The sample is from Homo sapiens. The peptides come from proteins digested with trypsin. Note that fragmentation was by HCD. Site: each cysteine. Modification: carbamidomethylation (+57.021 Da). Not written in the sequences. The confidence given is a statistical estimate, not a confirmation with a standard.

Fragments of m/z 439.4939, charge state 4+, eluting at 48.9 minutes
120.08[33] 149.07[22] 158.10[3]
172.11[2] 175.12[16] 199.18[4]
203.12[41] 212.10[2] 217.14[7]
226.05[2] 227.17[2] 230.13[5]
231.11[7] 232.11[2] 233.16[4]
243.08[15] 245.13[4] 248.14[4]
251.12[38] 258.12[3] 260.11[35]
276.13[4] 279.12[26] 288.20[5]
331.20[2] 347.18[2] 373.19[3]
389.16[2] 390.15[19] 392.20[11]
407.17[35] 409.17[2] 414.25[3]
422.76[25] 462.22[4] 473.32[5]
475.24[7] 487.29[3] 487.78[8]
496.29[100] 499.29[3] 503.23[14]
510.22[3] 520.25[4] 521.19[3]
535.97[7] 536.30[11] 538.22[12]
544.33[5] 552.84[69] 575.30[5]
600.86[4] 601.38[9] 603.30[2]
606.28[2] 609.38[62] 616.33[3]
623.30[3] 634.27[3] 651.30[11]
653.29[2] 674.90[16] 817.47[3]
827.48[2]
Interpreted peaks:
* 175.12 = y1
* 288.20 = y2
* 473.32 = y4
* 601.38 = y5
* 422.76 = y7^2+
* 496.29 = y8^2+
* 331.20 = y8^3+
* 552.84 = y9^2+
* 609.38 = y10^2+
* 674.90 = y11^2+
* 499.29 = y12^3+
* 260.11 = b2
* 407.17 = b3
* 538.22 = b4
* 651.30 = b5
* 827.48 = y7-NH3
* 414.25 = y7-NH3^2+
* 487.29 = y8-H2O^2+
* 487.78 = y8-NH3^2+
* 544.33 = y9-NH3^2+
* 600.86 = y10-NH3^2+
* 243.08 = b2-NH3
* 389.16 = b3-H2O
* 390.15 = b3-NH3
* 521.19 = b4-NH3
* 634.27 = b5-NH3
* 232.11 = a2
* 510.22 = a4
* 623.30 = a5
* 199.18 = int. LL-CO
* 217.14 = int. ML-CO
* 227.17 = int. LL
* 245.13 = int. ML
* 248.14 = int. QF-CO
* 251.12 = int. FM-CO
* 276.13 = int. QF
* 279.12 = int. FM
* 392.20 = int. FML
* 120.08 = imm F
Call: MQFMLLFSRQGKLR
Estimated probability: 99%
Other possibilities: n/a
Modified residues: none
Precursor mass error: -1.1 ppm
Bond coverage: 10 of 13
Source protein: AP-1 complex subunit sigma-2 (AP1S2, P56377)
Position in protein: 1-14
Observed mass: 1753.946 Da
Residues whose order the peaks leave open: M1-Q2, S8-R9, G11-K12